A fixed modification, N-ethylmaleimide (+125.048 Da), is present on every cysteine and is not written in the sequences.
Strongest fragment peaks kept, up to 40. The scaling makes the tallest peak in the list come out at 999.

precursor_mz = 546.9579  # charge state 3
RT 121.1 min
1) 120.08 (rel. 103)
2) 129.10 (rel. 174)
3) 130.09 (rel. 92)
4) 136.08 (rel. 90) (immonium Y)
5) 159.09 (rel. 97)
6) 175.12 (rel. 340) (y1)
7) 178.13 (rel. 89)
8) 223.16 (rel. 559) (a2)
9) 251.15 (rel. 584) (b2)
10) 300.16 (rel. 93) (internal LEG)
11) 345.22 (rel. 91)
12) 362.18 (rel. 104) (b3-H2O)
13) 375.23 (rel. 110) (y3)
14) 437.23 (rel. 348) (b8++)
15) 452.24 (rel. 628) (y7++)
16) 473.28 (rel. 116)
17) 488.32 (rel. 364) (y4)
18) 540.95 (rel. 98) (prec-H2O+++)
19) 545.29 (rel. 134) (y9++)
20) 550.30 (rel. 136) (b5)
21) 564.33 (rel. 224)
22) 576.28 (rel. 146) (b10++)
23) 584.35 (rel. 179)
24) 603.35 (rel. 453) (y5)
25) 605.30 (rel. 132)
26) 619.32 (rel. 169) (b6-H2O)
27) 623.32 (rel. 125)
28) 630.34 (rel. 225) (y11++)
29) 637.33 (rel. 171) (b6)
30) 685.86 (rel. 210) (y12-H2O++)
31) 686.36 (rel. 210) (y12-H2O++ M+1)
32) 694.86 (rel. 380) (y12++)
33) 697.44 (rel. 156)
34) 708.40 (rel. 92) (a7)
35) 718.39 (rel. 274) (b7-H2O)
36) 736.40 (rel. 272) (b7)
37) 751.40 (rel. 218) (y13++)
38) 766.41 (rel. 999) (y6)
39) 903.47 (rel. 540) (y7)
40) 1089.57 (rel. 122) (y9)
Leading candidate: HLEGLSVHYDLTVR
Estimated confidence: 0.99
Molecular formula: C73H115N21O22
Theoretical neutral mass: 1637.8526 Da
Intensity explained: 84%
Bonds covered: 11 of 13

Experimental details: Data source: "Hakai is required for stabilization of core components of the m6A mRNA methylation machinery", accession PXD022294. Organism of origin: Drosophila melanogaster. Sample details: strain: S2R+; material: cells; genotype: control knockdown (lacZ dsRNA). Cleaved with trypsin. For these measurements the instrument was Q Exactive Plus and fragmentation was done by HCD.